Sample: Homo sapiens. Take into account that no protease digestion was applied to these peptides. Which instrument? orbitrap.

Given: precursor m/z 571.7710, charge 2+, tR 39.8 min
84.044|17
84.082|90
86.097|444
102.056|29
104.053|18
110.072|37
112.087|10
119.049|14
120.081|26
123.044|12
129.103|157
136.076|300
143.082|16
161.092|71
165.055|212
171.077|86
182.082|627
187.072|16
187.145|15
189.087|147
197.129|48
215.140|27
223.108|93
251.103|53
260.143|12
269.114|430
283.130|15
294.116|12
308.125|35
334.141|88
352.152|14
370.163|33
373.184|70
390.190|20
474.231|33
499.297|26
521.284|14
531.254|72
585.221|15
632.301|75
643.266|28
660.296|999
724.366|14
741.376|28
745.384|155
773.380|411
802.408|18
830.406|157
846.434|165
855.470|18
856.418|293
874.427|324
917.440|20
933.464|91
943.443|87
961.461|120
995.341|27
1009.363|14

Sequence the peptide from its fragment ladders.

The precursor, m/z 571.7710 with charge state 2+, has neutral mass 1141.527 Da.

y ions: C-terminus first, starting mass water plus a proton (19.018):
y1 182.082: +163.064 = Y
y2 269.114: +87.032 = S
y3 370.163: +101.049 = T
From the last y ion to the intact peptide (MH+): 772.37 = a gap, not read here

b ladder as read from the N-terminus, with a proton (1.007) as the base:
b 373.184: +372.177 = tentatively W + W
b 474.231: +101.047 = T
b 531.254: +57.023 = G
b 660.296: +129.042 = E
b 773.380: +113.084 = L/I
b 874.427: +101.047 = T
b 961.461: +87.034 = S
What remains between the final b ion and the whole peptide (MH+, less water)? 163.06 = Y

So far the sequence reads (372.177 Da)TGELTSY, with masses in place of the unread parts. Any L could be I.

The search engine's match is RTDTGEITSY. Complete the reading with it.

372.177: RTD, 372.176 by calculation
The whole peptide comes to 1141.525 Da, against 1141.527 measured.

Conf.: 99%
Explained peaks:
b6: 660.296
y1: 182.082
Imm-L/I: 86.097
y2: 269.114
b7: 773.380
b8: 874.427
Imm-Y: 136.076
b8-H2O: 856.418
a8: 846.434
a7: 745.384
int TS: 189.087
b9: 961.461
a9: 933.464
b9-H2O: 943.443
int TS-H2O: 171.077
a6: 632.301
b5: 531.254
int TS-CO: 161.092
b3: 373.184
y2-H2O: 251.103
int IT-H2O: 197.129
y3: 370.163
b4: 474.231
Imm-E: 102.056
b6-NH3: 643.266
int IT: 215.140
Imm-E-H2O: 84.044
int GE: 187.072
int IT-CO: 187.145
y3-H2O: 352.152
Imm-R-NH3: 112.087